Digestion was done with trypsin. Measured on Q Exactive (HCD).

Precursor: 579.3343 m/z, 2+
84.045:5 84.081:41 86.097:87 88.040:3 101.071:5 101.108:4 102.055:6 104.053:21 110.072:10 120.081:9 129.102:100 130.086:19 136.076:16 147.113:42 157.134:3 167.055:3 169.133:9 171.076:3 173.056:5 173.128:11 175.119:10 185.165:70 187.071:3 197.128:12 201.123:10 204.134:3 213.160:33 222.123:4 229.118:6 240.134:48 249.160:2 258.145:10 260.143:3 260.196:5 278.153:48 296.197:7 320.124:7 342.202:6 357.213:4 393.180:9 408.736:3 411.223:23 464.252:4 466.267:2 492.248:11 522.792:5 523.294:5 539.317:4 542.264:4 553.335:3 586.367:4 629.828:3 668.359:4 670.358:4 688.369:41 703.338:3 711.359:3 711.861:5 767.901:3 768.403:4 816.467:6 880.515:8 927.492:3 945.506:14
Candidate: IVEKPVVDMK - 99%
PTMs: none | Chemical formula: C52H92N12O15S | Neutral mass: 1156.654 Da | Order taken from the database: P5-V6
Annotated peaks: y1 147.113 | y2 278.153 | y3 393.180 | y4 492.248 | y6 688.369 | y7 816.467 | y7^2 408.736 | y8 945.506 | y9^2 522.792 | b2 213.160 | b3 342.202 | b8 880.515 | y1-18 129.102 | y1-17 130.086 | y2-18 260.143 | y6-18 670.358 | y8-18 927.492 | y8-18^2 464.252 | a2 185.165 | internal PV-28 169.133 | internal PV 197.128 | internal VE-28 201.123 | internal VE 229.118 | internal EK-18 240.134 | internal EK 258.145 | internal PVV 296.197 | internal VEK 357.213 | internal PVVD 411.223 | internal PVVDM 542.264 | imm(E-18) 84.045 | imm(K-17) 84.081 | imm(L/I) 86.097 | imm(D) 88.040 | imm(K) 101.108 | imm(E) 102.055 | imm(M) 104.053 | y9^2 iso1 523.294